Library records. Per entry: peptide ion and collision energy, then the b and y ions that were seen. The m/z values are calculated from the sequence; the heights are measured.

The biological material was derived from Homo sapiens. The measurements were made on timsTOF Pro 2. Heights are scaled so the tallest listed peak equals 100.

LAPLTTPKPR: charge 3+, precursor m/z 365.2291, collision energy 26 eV
<pre>
272.172 = 27 "y2"
299.687 = 41 "y5^2+"
400.267 = 26 "y3"
406.753 = 29 "y7^2+"
455.279 = 54 "y8^2+"
497.319 = 51 "y4"
598.367 = 52 "y5"
699.415 = 100 "y6"
812.499 = 55 "y7"
</pre>

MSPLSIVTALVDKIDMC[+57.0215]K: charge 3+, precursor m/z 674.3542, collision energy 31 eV
<pre>
429.217 = 72 "b4"
438.184 = 48 "y3"
455.212 = 79 "y7^2+"
516.249 = 64 "b5"
553.211 = 52 "y4"
647.331 = 100 "y11^2+"
666.295 = 49 "y5"
696.865 = 90 "y12^2+"
753.407 = 57 "y13^2+"
796.923 = 84 "y14^2+"
853.465 = 72 "y15^2+"
900.486 = 63 "b9"
901.991 = 87 "y16^2+"
909.417 = 41 "y7"
945.507 = 63 "y17^2+"
1008.485 = 90 "y8"
1112.638 = 7 "b11"
1121.569 = 54 "y9"
1192.606 = 57 "y10"
1583.871 = 7 "b15"
</pre>

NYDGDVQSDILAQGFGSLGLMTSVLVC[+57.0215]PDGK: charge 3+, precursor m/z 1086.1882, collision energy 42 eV
<pre>
204.134 = 71 "y2"
278.114 = 48 "b2"
416.214 = 86 "y4"
538.276 = 66 "y10^2+"
565.189 = 57 "b5"
576.245 = 100 "y5"
664.257 = 64 "b6"
675.313 = 89 "y6"
688.849 = 65 "y13^2+"
745.391 = 44 "y14^2+"
788.397 = 53 "y7"
788.907 = 69 "y15^2+"
792.316 = 59 "b7"
879.348 = 28 "b8"
887.466 = 35 "y8"
974.498 = 40 "y9"
983.492 = 70 "y19^2+"
994.375 = 45 "b9"
1075.545 = 47 "y10"
1075.553 = 15 "y21^2+"
1107.459 = 48 "b10"
1206.586 = 45 "y11"
1220.543 = 39 "b11"
1291.580 = 6 "b12"
1319.670 = 51 "y12"
1376.691 = 24 "y13"
1419.639 = 36 "b13"
</pre>

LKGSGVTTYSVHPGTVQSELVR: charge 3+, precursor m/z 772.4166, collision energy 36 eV
<pre>
242.186 = 52 "b2"
543.301 = 100 "y10^2+"
887.460 = 59 "y16^2+"
1037.532 = 88 "y20^2+"
1093.589 = 26 "b11"
1230.648 = 26 "b12"
</pre>

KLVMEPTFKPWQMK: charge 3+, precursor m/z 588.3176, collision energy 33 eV
<pre>
278.153 = 25 "y2"
400.223 = 29 "b7^2+"
406.212 = 20 "y3"
472.295 = 13 "b4"
533.281 = 18 "y8^2+"
581.807 = 31 "y9^2+"
592.291 = 5 "y4"
601.338 = 31 "b5"
646.329 = 17 "y10^2+"
689.344 = 100 "y5"
711.849 = 46 "y11^2+"
761.383 = 25 "y12^2+"
799.438 = 9 "b7"
808.920 = 18 "b13^2+"
817.439 = 17 "y6"
817.925 = 26 "y13^2+"
946.507 = 17 "b8"
964.507 = 17 "y7"
1065.555 = 18 "y8"
1162.608 = 14 "y9"
</pre>

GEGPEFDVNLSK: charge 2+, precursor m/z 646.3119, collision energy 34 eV
<pre>
234.145 = 32 "y2"
244.093 = 45 "b3"
347.229 = 28 "y3"
461.272 = 48 "y4"
560.340 = 13 "y5"
617.257 = 31 "b6"
675.367 = 74 "y6"
822.436 = 100 "y7"
945.395 = 29 "b9"
951.478 = 41 "y8"
1048.531 = 39 "y9"
1058.479 = 32 "b10"
1105.552 = 20 "y10"
1145.511 = 22 "b11"
</pre>

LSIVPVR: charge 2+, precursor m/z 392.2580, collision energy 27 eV
<pre>
274.187 = 12 "y2"
314.207 = 4 "b3"
371.240 = 21 "y3"
413.276 = 10 "b4"
470.309 = 59 "y4"
583.393 = 76 "y5"
670.425 = 100 "y6"
</pre>

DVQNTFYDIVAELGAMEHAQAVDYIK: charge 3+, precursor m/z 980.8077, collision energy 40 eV
<pre>
343.161 = 82 "b3"
457.204 = 74 "b4"
522.777 = 48 "y9^2+"
538.287 = 64 "y4"
558.252 = 73 "b5"
587.299 = 99 "y10^2+"
637.356 = 40 "y5"
705.320 = 59 "b6"
716.848 = 81 "y13^2+"
773.390 = 84 "y14^2+"
837.911 = 79 "y15^2+"
907.488 = 10 "y8"
922.964 = 79 "y17^2+"
979.506 = 90 "y18^2+"
1037.020 = 63 "y19^2+"
1118.551 = 38 "y20^2+"
1192.086 = 100 "y21^2+"
1195.563 = 58 "b10"
1242.609 = 83 "y22^2+"
1299.631 = 77 "y23^2+"
</pre>

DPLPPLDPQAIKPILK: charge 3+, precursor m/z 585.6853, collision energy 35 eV
<pre>
260.197 = 12 "y2"
326.171 = 41 "b3"
373.281 = 10 "y3"
423.224 = 23 "b4"
470.334 = 27 "y4"
504.334 = 29 "y9^2+"
561.848 = 16 "y10^2+"
598.429 = 25 "y5"
618.390 = 11 "y11^2+"
633.361 = 3 "b6"
666.916 = 30 "y12^2+"
711.513 = 20 "y6"
715.443 = 100 "y13^2+"
748.388 = 7 "b7"
782.550 = 20 "y7"
910.608 = 7 "y8"
1007.661 = 10 "y9"
1044.536 = 3 "b10"
1122.688 = 3 "y10"
1332.825 = 6 "y12"
</pre>

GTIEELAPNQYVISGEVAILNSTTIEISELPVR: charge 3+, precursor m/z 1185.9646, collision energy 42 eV
<pre>
371.240 = 51 "y3"
484.324 = 92 "y4"
613.367 = 84 "y5"
643.330 = 76 "b6"
700.399 = 43 "y6"
714.367 = 100 "b7"
813.483 = 55 "y7"
942.525 = 85 "y8"
1053.521 = 33 "b10"
1121.120 = 10 "y21^2+"
1257.705 = 42 "y11"
1421.763 = 70 "y26^2+"
</pre>